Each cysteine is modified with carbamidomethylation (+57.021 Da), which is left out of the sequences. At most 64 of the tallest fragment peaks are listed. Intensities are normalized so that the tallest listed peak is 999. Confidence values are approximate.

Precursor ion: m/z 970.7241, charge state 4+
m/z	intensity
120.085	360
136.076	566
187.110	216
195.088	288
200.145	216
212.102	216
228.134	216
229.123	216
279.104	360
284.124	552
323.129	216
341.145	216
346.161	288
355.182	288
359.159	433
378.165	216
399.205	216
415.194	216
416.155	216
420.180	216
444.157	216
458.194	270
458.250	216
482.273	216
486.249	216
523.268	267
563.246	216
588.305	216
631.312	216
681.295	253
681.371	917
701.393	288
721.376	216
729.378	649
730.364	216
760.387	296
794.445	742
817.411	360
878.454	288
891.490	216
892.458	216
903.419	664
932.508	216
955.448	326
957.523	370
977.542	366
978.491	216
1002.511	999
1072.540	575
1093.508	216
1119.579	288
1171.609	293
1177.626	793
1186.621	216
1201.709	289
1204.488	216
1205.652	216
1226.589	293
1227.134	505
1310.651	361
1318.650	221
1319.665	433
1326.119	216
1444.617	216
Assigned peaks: 729.378 = y7; 1002.511 = y10; 195.088 = b2; 681.371 = b6; 794.445 = b7; 957.523 = b8; 1072.540 = b9; 1171.609 = b10; 760.387 = b19^3; 1326.119 = b23^2; 284.124 = int(PDA); 378.165 = int(YDV); 444.157 = int(PDAC); 136.076 = Imm-Y
Top candidate: HGYPLIIYDVFPDACKEFLDAGEQVVSSPADVAEK (90%)
Molecular formula: C176H263N41O56S | Theoretical neutral mass: 3878.8713 Da | Explained intensity: 33% | Bonds covered: 10 of 34 | Protein's organism: Sus scrofa | Neutral mass: 3878.867 Da

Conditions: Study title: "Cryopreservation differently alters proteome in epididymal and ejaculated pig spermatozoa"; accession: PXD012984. The material is from Sus scrofa domesticus. Experimental condition: material: spermatozoa. The digesting enzyme was trypsin. Measurements were performed with TripleTOF 5600 as the instrument.